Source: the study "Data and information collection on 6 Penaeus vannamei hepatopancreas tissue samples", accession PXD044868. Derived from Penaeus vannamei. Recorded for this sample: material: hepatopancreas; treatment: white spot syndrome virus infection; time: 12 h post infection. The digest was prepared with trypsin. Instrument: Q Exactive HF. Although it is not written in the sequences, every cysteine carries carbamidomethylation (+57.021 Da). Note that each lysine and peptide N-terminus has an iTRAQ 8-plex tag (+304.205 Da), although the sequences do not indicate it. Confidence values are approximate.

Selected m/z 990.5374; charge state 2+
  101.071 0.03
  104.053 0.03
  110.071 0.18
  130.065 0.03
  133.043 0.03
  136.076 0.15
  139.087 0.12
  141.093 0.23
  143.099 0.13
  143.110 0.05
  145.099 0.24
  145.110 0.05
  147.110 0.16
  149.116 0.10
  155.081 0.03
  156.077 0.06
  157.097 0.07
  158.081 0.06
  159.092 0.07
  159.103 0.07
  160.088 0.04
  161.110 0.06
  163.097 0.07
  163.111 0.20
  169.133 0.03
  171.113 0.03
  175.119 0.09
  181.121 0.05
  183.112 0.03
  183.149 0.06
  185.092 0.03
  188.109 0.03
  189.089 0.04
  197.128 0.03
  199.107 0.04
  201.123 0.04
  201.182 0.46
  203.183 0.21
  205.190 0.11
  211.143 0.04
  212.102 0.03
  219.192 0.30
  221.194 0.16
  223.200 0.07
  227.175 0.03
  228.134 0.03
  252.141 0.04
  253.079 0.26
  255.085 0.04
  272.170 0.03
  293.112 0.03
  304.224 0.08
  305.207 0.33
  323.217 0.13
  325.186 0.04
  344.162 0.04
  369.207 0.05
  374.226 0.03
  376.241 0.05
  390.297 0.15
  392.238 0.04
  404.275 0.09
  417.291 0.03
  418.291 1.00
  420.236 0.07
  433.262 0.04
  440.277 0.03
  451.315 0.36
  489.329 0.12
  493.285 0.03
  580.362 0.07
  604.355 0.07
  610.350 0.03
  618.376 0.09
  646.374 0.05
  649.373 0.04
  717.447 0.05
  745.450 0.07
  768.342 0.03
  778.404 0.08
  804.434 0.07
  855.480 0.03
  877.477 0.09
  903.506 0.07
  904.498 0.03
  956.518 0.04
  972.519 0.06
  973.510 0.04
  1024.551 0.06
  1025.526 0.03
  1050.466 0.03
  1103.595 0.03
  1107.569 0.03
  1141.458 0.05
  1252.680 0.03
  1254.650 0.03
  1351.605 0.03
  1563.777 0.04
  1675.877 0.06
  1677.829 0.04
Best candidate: LAECVFTFQEK, 99%
Modified residues: only the fixed ones | Monoisotopic mass: 1979.0648 Da | Precursor mass error: -2.3 ppm | Share of listed intensity explained: 29% | Cleavages seen: 9 of 10 | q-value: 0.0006 | Source protein: Dynein heavy chain, cytoplasmic (C7M84_025389, A0A3R7PSP3) | Taxon: Penaeus vannamei | Measured neutral mass: 1979.060 Da | Order taken from the database: F8-Q9
Annotated peaks: [(451.315, "y_1"), (580.362, "y_2"), (855.480, "y_4"), (956.518, "y_5"), (1103.595, "y_6"), (418.291, "b_1"), (489.329, "b_2"), (618.376, "b_3"), (778.404, "b_4"), (877.477, "b_5"), (1024.551, "b_6"), (1107.569, "b_7-H2O"), (1254.650, "b_8-H2O"), (390.297, "a_1"), (101.071, "imm. Q"), (133.043, "imm. C(cam)"), (305.207, "whole tag")]